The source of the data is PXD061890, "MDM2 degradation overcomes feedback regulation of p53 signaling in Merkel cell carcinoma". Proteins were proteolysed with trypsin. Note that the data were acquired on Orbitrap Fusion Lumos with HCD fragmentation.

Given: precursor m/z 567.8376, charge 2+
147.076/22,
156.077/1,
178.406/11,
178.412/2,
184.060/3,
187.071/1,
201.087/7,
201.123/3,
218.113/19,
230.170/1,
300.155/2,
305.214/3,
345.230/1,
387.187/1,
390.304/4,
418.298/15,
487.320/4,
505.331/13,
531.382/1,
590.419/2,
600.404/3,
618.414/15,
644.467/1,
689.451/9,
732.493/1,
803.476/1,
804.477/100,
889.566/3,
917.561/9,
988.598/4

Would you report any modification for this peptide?
Yes. Modification entry: a TMTpro tag on the N-terminus.

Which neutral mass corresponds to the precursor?
The value is 1133.661 Da, the product of (m/z − 1.00728) and 2.

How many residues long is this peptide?
It has 8 residues.

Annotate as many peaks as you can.
y1+ at 147.076, int(AD) at 187.071, y2-NH3+ at 201.087, int(SL) at 201.123, y2+ at 218.113, int(LAD) at 300.155, whole tag at 305.214, int(SLAD) at 387.187, a1+ at 390.304, b1+ at 418.298, b2-H2O+ at 487.320, b2+ at 505.331, a3+ at 590.419, b3-H2O+ at 600.404, b3+ at 618.414, b4+ at 689.451, b5+ at 804.477, a6+ at 889.566, b6+ at 917.561, b7+ at 988.598

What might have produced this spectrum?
{"(+304.21)-ISLADIAQ": "99%"}

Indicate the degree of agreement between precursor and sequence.
Calculated m/z: 567.8381; error: -0.9 ppm.